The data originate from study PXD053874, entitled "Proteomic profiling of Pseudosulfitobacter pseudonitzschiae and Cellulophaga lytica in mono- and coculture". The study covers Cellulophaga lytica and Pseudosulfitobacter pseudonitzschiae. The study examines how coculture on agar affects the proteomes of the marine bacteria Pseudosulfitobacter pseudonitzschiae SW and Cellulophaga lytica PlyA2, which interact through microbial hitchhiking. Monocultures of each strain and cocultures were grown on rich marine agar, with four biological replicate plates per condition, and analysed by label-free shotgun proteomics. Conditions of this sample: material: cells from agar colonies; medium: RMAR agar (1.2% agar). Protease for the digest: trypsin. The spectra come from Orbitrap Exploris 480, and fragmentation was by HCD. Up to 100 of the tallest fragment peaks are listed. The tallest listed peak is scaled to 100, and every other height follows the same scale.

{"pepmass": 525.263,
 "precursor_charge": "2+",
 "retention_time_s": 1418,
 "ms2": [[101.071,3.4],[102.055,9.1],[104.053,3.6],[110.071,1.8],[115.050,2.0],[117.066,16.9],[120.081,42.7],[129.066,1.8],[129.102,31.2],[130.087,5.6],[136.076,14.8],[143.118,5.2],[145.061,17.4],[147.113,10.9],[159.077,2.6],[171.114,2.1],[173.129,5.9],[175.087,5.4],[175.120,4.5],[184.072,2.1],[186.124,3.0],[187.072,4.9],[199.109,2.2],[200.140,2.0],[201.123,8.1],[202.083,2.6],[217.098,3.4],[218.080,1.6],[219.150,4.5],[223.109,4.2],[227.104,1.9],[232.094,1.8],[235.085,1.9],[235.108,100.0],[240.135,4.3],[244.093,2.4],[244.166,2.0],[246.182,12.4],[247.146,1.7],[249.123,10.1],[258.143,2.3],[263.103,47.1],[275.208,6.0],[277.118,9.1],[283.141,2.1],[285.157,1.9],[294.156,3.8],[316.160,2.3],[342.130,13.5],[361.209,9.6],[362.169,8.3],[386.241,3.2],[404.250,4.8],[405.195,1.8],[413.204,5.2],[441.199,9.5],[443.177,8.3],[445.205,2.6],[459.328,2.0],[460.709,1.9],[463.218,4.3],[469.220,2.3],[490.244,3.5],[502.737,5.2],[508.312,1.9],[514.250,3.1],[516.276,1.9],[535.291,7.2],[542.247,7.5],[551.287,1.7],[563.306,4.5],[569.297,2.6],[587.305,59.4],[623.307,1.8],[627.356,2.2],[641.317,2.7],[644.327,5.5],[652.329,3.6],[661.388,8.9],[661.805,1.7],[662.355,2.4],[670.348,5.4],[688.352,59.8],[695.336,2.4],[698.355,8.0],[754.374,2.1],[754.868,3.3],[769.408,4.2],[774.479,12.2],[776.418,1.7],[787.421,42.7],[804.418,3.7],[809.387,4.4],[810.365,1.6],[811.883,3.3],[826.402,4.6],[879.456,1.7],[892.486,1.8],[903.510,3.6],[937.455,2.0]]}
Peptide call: DFVTPEDVK
Probability: 99%
Competing matches: none
Calculated monoisotopic mass: 1048.5077 Da; Share of listed intensity explained: 64%; Cleavages seen: 6 of 8; Species: Cellulophaga lytica
Identified fragments:
| m/z | ion |
|---|---|
| 147.113 | y1 |
| 246.182 | y2 |
| 361.209 | y3 |
| 587.305 | y5 |
| 294.156 | y5^2 |
| 688.352 | y6 |
| 787.421 | y7 |
| 263.103 | b2 |
| 362.169 | b3 |
| 463.218 | b4 |
| 129.102 | y1-H2O |
| 130.087 | y1-NH3 |
| 569.297 | y5-H2O |
| 670.348 | y6-H2O |
| 769.408 | y7-H2O |
| 445.205 | b4-H2O |
| 235.108 | a2 |
| 171.114 | int. TP-CO |
| 173.129 | int. VT-CO |
| 199.109 | int. TP |
| 201.123 | int. VT |
| 219.150 | int. FV-CO |
| 227.104 | int. PE |
| 247.146 | int. FV |
| 342.130 | int. PED |
| 441.199 | int. PEDV |
| 443.177 | int. TPED |
| 102.055 | immonium E |
| 120.081 | immonium F |